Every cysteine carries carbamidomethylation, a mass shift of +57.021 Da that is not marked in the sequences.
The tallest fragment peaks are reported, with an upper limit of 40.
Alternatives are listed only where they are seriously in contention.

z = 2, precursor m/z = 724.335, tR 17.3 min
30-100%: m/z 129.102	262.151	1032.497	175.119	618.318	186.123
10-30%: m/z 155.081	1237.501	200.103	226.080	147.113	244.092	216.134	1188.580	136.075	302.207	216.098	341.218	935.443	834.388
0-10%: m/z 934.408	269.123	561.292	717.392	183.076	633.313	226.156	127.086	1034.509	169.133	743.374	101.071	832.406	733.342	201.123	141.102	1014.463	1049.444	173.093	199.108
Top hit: ATNEPTTDGLADSR (99%)
Modifications: none
Chemical formula: C57H94N18O26
Calculated mass: 1446.6587 Da
Bond coverage: 9 of 13
Protein's organism: Phaeodactylum tricornutum
Neutral mass: 1446.655 Da
Fragment matches: y1 +R = 175.119, y2 +S = 262.151, y5 +LAD = 561.292, y6 +G = 618.318, y7 +D = 733.342, y8 +T = 834.388, y9 +T = 935.443, y10 +P = 1032.497, b2 +AT = 173.093, b2-H2O = 155.081, b3-H2O = 269.123

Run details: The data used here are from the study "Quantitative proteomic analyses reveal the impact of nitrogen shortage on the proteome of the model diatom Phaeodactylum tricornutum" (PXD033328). Sample origin: Phaeodactylum tricornutum. The sample: strain: Pt1 CCMP2561; material: cells; time: 7 days. Enzyme used for proteolysis: trypsin. The spectra come from Q Exactive HF, and fragmentation was by HCD.